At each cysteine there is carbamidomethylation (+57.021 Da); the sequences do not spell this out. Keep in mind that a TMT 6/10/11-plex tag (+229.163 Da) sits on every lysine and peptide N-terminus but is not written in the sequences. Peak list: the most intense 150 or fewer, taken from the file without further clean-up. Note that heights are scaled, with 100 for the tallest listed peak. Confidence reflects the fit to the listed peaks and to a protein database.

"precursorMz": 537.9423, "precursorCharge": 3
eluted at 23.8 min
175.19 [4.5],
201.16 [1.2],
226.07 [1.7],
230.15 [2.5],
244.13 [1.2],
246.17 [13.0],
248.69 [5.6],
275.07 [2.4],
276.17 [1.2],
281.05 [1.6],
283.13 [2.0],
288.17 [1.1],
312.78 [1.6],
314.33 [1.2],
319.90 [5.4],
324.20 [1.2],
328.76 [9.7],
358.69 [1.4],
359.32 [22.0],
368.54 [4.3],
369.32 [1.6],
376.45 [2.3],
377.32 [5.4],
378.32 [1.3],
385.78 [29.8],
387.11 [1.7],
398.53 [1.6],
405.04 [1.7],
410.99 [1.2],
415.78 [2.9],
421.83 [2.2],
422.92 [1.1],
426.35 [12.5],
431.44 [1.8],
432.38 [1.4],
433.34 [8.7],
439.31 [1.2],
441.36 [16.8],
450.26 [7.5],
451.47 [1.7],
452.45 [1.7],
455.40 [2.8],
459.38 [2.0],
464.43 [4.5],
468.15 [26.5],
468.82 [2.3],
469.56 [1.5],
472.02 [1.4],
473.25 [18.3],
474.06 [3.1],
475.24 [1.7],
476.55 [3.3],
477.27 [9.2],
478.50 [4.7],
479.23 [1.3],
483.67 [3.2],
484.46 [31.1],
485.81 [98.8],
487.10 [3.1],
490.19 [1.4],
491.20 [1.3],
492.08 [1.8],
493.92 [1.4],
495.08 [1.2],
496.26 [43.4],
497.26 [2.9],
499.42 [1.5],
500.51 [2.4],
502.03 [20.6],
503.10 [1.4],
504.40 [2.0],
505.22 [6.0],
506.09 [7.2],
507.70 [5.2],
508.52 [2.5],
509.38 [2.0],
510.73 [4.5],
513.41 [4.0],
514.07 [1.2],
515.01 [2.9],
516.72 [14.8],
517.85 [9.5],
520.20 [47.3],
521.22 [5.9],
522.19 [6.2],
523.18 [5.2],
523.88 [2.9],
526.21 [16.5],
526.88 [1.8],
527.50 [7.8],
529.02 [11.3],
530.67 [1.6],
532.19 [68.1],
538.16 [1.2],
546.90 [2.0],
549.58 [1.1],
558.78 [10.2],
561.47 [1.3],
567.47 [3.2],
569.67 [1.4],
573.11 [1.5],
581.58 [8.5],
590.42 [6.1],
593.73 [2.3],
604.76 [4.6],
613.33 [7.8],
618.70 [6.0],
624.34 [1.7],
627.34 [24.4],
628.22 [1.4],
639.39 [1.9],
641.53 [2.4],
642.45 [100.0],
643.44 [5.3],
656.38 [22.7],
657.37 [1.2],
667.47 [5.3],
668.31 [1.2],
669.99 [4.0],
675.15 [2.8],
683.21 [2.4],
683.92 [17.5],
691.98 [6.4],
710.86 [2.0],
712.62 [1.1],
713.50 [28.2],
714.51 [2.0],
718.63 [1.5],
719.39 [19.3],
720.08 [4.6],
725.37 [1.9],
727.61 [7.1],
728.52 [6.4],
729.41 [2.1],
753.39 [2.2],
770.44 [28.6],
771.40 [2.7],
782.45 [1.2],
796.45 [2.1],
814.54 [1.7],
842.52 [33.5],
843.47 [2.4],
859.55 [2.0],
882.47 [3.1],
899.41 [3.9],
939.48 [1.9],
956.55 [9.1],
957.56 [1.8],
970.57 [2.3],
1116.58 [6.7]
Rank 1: PVTDAENCHLAR (confidence 0.99)
PTMs: only the fixed ones | Calculated mass: 1610.8038 Da | Bonds covered: 10 of 11 | Precursor neutral mass: 1610.805 Da
Interpreted peaks: 175.19 is y1; 246.17 is y2; 328.76 is y5++; 359.32 is y3; 385.78 is y6++; 421.83 is b6++; 426.35 is b2; 441.36 is y7-H2O++; 450.26 is y7++; 485.81 is y8++; 496.26 is y4; 497.26 is y4 13C; 527.50 is b3; 532.19 is precursor-H2O+++; 558.78 is b8++; 627.34 is b9++; 642.45 is b4; 656.38 is y5; 657.37 is y5 13C; 683.92 is b10++; 713.50 is b5; 714.51 is b5 13C; 719.39 is b11++; 770.44 is y6; 771.40 is y6 13C; 842.52 is b6; 843.47 is b6 13C; 899.41 is y7; 956.55 is b7; 957.56 is b7 13C; 970.57 is y8; 1116.58 is b8

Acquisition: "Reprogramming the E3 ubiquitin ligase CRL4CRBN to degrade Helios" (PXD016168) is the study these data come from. Species of origin: Homo sapiens. The sample: run type: fraction series; strain: Jurkat; material: cells; health: T-cell acute lymphoblastic leukemia cell line; time: 4 hours; tmt channels: vehicle (DMSO) x3, ALV1 1 µM, ALV2 1 µM; fraction: 12. The peptides come from proteins digested with trypsin. Tandem mass spectra were obtained on Orbitrap Fusion Lumos by means of CID fragmentation. Fragment m/z values are accurate only to about 0.5.